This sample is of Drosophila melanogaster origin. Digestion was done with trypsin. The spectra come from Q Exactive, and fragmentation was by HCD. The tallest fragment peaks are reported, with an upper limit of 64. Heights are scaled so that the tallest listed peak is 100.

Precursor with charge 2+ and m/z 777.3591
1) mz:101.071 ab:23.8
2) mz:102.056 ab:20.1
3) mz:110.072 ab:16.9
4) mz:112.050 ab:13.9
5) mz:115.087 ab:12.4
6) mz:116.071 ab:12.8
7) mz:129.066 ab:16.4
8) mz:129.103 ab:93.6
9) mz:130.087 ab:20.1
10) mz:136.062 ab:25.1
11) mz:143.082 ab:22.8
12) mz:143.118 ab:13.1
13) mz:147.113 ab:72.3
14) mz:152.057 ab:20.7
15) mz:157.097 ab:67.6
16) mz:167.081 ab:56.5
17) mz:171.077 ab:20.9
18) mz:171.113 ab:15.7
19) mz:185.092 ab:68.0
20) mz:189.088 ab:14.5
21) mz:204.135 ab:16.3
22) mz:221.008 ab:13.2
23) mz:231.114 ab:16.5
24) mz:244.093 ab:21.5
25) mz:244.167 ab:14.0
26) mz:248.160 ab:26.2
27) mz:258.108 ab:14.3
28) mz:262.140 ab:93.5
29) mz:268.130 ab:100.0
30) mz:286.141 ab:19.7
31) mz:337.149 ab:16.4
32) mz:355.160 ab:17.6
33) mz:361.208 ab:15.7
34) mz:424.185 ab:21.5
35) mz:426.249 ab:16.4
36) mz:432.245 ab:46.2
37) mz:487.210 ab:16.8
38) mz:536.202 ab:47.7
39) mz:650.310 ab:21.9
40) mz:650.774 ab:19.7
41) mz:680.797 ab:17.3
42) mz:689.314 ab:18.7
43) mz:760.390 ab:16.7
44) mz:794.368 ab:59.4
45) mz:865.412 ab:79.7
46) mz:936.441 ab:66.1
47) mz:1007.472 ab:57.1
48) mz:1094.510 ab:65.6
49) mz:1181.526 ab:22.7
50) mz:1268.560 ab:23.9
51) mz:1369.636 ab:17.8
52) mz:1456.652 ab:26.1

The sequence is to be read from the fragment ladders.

The uncharged mass of the precursor at m/z 777.3591 (2+) is 1552.704 Da.

y series, read from the C-terminus, beginning at water plus a proton (19.018):
y1 147.113: +128.095 = K
y2 262.140: +115.027 = D
y3 361.208: +99.068 = V
y4 432.245: +71.037 = A
y6 650.310: +218.065 = possibly A + M(+15.99), or M + S (order not shown)
y8 794.368: +144.058 = possibly G + S (order not shown)
y9 865.412: +71.044 = A
y10 936.441: +71.029 = A
y11 1007.472: +71.031 = A
y12 1094.510: +87.038 = S
y13 1181.526: +87.016 = S
y14 1268.560: +87.034 = S
y16 1456.652: +188.092 = possibly S + T (order not shown)
Last y ion to whole peptide (MH+): 97.06 = P

b ions in order from the N-terminus, measured from a proton (1.007):
b2 185.092: +184.085 = possibly P + S (order not shown)
b3 286.141: +101.049 = T
b? 689.314: +403.173 = an unresolved gap

b 185.092 plus y 1456.652 differs from the neutral mass plus two protons by 87.03 = S

Combined: PSTSSSAAA(144.058 Da)(218.065 Da)AVDK. These steps give only the mass of each gap.

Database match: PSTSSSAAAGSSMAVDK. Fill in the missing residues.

144.058 = GS (calculated 144.053)
218.065 = SM (calculated 218.073)
Whole peptide: calculated 1552.704 Da, measured 1552.704.

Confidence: very high
Annotated peaks: 101.071 [internal AG-CO], 115.087 [internal AA-CO], 129.066 [internal AG], 129.103 [y1-H2O], 130.087 [y1-NH3], 143.082 [internal AA], 143.118 [internal AV-CO], 147.113 [y1], 157.097 [a2], 167.081 [b2-H2O], 171.077 [internal ST-H2O], 171.113 [internal AV], 185.092 [b2], 189.088 [internal ST], 262.140 [y2], 268.130 [b3-H2O], 286.141 [b3], 355.160 [b4-H2O], 361.208 [y3], 432.245 [y4], 650.310 [y6], 689.314 [b8], 794.368 [y8], 865.412 [y9], 936.441 [y10], 1007.472 [y11], 1094.510 [y12], 1181.526 [y13], 1268.560 [y14], 1369.636 [y15], 1456.652 [y16]